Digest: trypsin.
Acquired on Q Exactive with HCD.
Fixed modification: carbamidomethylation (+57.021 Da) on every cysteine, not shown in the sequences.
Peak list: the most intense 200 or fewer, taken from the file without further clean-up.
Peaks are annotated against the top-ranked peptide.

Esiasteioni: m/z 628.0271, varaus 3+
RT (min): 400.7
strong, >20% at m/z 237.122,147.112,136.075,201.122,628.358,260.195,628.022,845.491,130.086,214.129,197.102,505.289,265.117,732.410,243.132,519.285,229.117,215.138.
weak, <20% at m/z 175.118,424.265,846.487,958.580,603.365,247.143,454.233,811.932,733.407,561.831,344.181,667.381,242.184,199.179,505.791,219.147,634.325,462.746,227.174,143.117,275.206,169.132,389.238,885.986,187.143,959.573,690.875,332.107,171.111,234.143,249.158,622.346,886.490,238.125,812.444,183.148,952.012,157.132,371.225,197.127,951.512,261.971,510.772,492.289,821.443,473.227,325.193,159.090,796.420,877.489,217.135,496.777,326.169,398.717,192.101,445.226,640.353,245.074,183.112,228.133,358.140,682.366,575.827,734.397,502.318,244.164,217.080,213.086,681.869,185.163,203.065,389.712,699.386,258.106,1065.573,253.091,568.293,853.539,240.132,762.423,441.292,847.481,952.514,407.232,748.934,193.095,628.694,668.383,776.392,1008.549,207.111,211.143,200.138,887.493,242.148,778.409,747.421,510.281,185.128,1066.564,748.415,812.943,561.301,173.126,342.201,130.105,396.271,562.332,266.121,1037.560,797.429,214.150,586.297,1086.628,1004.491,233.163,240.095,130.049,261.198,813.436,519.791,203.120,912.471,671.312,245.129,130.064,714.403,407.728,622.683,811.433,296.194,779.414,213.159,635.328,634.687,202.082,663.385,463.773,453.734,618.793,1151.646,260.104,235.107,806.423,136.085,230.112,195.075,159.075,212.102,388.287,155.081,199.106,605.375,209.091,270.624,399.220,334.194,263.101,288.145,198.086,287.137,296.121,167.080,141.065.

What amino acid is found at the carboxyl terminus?
The residue is lysine (K).

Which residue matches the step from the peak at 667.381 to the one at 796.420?
Observed 129.039, residue mass 129.043, matched to glutamate (E).

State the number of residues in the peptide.
Peptide length = 16 residues.

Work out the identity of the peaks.
y1-NH3 130.09
y1 147.11
b2-NH3 197.10
b2 214.13
y2-H2O 242.18
y2 260.20
y2 isotope 261.20
b6-H2O 2+ 325.19
internal LET-H2O 326.17
b6 2+ 334.19
internal LET 344.18
y3-H2O 371.23
y3 389.24
b7-H2O 2+ 389.71
a4 396.27
b7 2+ 398.72
b7 2+ isotope 399.22
b4-NH3 407.23
b4 424.27
b8-H2O 2+ 453.73
b8-NH3 2+ 454.23
b8 2+ 462.75
y4 502.32
b9-H2O 2+ 510.28
b9-NH3 2+ 510.77
b9 2+ 519.29
b9 2+ isotope 519.79
b10 2+ 575.83
y5 603.37
p-NH3 3+ 622.35
p-NH3 3+ isotope 622.68
p 3+ 628.02
p 3+ isotope 628.36
p 3+ 2nd isotope 628.69
b11 2+ 640.35
b6 667.38
b6 isotope 668.38
b12-H2O 2+ 681.87
b12-NH3 2+ 682.37
b12 2+ 690.88
y6-H2O 714.40
y6 732.41
y6 isotope 733.41
b13 2+ 747.42
b7-H2O 778.41
b7-H2O isotope 779.41
b7 796.42
b7 isotope 797.43
b14 2+ 811.93
y7 845.49
y7 isotope 846.49
y8 958.58
b9 1037.56
y9 1086.63

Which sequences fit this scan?
#1 GRPLKDEQLLETLEIK - 0.99